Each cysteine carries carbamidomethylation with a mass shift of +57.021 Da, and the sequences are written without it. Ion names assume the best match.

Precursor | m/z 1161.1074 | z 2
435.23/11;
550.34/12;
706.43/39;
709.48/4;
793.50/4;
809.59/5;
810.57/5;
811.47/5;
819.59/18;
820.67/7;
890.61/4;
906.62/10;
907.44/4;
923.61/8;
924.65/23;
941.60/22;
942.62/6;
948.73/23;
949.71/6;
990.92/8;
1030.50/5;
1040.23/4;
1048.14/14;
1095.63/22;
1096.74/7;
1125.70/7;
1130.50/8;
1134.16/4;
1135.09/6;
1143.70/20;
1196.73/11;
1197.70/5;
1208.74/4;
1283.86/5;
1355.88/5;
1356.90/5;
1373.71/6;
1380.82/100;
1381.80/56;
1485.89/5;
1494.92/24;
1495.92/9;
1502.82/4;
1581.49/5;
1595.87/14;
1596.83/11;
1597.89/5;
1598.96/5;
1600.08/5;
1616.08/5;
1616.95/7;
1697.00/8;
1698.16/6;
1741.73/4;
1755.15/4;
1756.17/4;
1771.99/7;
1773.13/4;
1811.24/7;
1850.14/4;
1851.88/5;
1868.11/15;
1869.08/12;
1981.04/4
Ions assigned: {"435.23": "y3 +FLR", "550.34": "y4 +D", "706.43": "y6 +GV", "819.59": "y7 +L", "948.73": "y8 +E", "1095.63": "y9 +F", "1196.73": "y10 +T", "1283.86": "y11 +S", "1380.82": "y12 +P", "1494.92": "y13 +N", "1595.87": "y14 +T", "1697.00": "y15 +T", "1868.11": "y17 +GN", "1981.04": "y18 +I", "1048.14": "y19 2+ +N", "941.60": "b9", "1125.70": "b11 +PS", "1373.71": "b13 +TF", "1502.82": "b14 +E", "1771.99": "b17 +LGV", "1850.14": "y17-H2O", "709.48": "b7-NH3", "809.59": "b8-H2O", "810.57": "b8-NH3", "923.61": "b9-H2O", "924.65": "b9-NH3", "1208.74": "b12-H2O", "1355.88": "b13-H2O", "1356.90": "b13-NH3", "1485.89": "b14-NH3", "1598.96": "b15-NH3", "820.67": "y7 13C", "942.62": "b9 13C", "949.71": "y8 13C", "1096.74": "y9 13C", "1197.70": "y10 13C", "1381.80": "y12 13C", "1495.92": "y13 13C", "1596.83": "y14 13C", "1600.08": "b15-NH3 13C", "1698.16": "y15 13C", "1773.13": "b17 13C", "1869.08": "y17 13C"}
Best match: IINIGNTTNPSTFELGVDFLR - confident, 99%
Elemental formula: C104H165N27O33
Calculated monoisotopic mass: 2320.2063 Da
Explained intensity: 82%
Cleavages seen: 15 of 20
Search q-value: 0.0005
Source protein: Probable endonuclease 4 (nfo, P54476)
Protein's organism: Bacillus subtilis

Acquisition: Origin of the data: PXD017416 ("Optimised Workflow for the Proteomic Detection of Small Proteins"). Sample species: Bacillus subtilis subsp. subtilis str. 168. Experimental condition: strain: 168 trp+; material: cells; extract: trypsin digest; method: LTQ Orbitrap Elite, CID. The proteins had been digested by trypsin. Fragmented by CID. Fragments were measured at unit resolution, so match them within 0.5 m/z.